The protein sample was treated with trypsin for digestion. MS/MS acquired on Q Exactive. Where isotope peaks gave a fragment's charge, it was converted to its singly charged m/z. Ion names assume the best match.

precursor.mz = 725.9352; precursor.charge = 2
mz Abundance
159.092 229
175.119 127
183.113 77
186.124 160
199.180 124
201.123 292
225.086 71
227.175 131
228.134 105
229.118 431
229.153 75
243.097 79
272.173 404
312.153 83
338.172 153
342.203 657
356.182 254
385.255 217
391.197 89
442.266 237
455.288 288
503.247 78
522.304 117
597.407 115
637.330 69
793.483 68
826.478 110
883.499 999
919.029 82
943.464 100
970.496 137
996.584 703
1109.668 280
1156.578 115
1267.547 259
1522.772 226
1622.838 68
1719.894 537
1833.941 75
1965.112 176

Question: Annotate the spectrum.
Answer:
m/z 175.119: y1 +R
m/z 272.173: y2 +P
m/z 385.255: y3 +I
m/z 597.407: y5 +LV
m/z 826.478: y7 +ND
m/z 883.499: y8 +G
m/z 996.584: y9 +L
m/z 1109.668: y10 +L
m/z 229.118: b2 +DI
m/z 342.203: b3 +L
m/z 455.288: b4 +L
m/z 201.123: a2
m/z 199.180: int(IL-CO)
m/z 227.175: int(IL)

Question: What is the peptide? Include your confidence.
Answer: DILLLGNDLVIPR 0.99